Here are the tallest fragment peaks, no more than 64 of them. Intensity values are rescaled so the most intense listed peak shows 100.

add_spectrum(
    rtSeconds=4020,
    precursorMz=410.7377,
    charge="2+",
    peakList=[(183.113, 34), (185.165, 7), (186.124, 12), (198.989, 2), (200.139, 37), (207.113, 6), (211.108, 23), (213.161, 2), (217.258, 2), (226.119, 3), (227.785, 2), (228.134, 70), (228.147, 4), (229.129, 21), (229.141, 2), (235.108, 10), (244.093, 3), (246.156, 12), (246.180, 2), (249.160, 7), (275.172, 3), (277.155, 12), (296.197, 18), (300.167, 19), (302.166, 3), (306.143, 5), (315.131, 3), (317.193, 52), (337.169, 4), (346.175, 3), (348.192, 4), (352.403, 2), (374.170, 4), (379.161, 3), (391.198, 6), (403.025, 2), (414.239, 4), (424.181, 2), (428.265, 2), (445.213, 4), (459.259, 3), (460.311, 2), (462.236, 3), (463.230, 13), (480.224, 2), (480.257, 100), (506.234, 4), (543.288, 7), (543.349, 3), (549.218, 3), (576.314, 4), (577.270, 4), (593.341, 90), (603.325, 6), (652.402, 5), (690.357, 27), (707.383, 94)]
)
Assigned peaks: 480.257 (y4) | 707.383 (y6) | 593.341 (y5) | 228.134 (b2) | 317.193 (y3) | 200.139 (a2) | 690.357 (y6-NH3) | 211.108 (b2-NH3) | 229.129 (y2-NH3) | 300.167 (y3-NH3) | 463.230 (y4-NH3) | 246.156 (y2) | 277.155 (internal-IY) | 235.108 (internal-YA) | 249.160 (internal-IY-CO) | 207.113 (internal-YA-CO) | 391.198 (internal-NIY) | 306.143 (internal-YAA) | 228.147 (y2-H2O) | 348.192 (internal-IYA) | 576.314 (y5-NH3) | 462.236 (internal-NIYA)
Likeliest peptide: INIYAAR (very high, 99%)
Mods: none
Molecular formula: C37H61N11O10
Calculated monoisotopic mass: 819.4603 Da
Intensity explained: 79%
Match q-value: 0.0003
Measured neutral mass: 819.461 Da
Order not fixed by the main ion series: A6-R7

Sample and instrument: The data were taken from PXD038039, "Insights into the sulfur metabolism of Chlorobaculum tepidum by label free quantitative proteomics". This sample is of Chlorobaculum tepidum TLS origin. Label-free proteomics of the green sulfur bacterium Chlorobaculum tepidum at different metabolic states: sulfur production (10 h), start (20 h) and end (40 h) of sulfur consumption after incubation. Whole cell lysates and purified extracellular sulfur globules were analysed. Conditions of this sample: material: whole cell lysate; time: 40 hours post incubation. Digestion: trypsin. The peptide ions were fragmented by HCD.